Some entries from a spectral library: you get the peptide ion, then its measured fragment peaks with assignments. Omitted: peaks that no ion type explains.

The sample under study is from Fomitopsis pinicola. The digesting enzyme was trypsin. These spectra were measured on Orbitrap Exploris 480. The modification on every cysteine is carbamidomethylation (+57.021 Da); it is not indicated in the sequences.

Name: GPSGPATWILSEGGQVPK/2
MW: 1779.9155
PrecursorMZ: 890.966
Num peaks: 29
127.086 24 a2
129.102 11 y1-18
145.060 6 SG internal
147.113 13 y1
155.081 18 b2
224.103 8 b3-18
226.119 6 GPA internal
226.155 10 y2-18
243.110 5 GGQ internal
244.165 100 y2
270.145 6 PAT internal
281.124 11 b4-18
299.134 7 b4
343.237 8 y3
410.203 5 PSGPA internal
449.215 13 b6-18
467.226 10 b6
550.261 14 b7-18
568.273 10 b7
585.332 6 y6
714.372 8 y7
736.342 13 b8-18
801.410 30 y8
849.434 8 b9-18
867.434 11 b9
914.491 36 y9
1027.577 35 y10
1213.651 29 y11
1314.705 16 y12
Assignment confidence: confident